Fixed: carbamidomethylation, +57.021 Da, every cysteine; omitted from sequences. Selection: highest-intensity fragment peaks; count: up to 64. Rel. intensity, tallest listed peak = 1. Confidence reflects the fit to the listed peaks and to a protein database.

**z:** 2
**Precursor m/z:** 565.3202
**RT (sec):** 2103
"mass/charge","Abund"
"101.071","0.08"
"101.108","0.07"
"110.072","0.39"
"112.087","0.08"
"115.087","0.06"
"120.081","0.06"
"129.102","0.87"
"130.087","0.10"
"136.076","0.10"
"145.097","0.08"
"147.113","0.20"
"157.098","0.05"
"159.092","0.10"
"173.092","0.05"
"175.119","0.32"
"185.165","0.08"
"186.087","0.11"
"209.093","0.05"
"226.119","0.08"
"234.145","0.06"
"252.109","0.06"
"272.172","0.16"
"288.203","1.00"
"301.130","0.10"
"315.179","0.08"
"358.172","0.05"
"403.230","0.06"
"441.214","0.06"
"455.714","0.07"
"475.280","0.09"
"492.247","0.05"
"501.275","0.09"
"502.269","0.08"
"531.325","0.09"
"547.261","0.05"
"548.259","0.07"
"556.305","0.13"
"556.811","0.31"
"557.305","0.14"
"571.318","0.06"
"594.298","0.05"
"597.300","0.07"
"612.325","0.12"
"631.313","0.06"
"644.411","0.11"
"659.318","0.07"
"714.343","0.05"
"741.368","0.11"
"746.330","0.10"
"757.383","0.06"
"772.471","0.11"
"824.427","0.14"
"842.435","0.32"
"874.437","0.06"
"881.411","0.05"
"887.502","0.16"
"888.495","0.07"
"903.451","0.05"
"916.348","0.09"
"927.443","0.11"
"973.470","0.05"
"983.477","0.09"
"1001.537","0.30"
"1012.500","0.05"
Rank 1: KNDQIKDLR
P(correct): 99%
PTMs: none; Formula: C47H84N16O16; Calculated mass: 1128.6251 Da; Precursor error: +0.6 ppm; Matched intensity: 41%; Cleavages seen: 8 of 8; Source protein: Leucine zipper transcription factor-like protein 1 (LZTFL1, Q9NQ48); Position in protein: 281-289; Stretches of unproven order: none
Fragment ions: 101.071 Imm-Q | 101.108 a1 | 112.087 Imm-R-NH3 | 175.119 y1 | 226.119 b2-NH3 | 288.203 y2 | 358.172 b3 | 403.230 y3 | 501.275 y8(2+) | 531.325 y4 | 556.811 precursor-NH3(2+) | 644.411 y5 | 772.471 y6 | 824.427 b7-H2O | 842.435 b7 | 887.502 y7 | 1001.537 y8

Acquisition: Organism: Homo sapiens. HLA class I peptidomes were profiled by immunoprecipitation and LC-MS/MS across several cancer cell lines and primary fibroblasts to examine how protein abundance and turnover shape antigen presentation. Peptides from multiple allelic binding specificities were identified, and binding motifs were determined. Experimental condition: strain: HCC1937; material: cells; extract: HLA class I bound peptides (immunoprecipitation); method: Q Exactive. The data were collected using HCD fragmentation.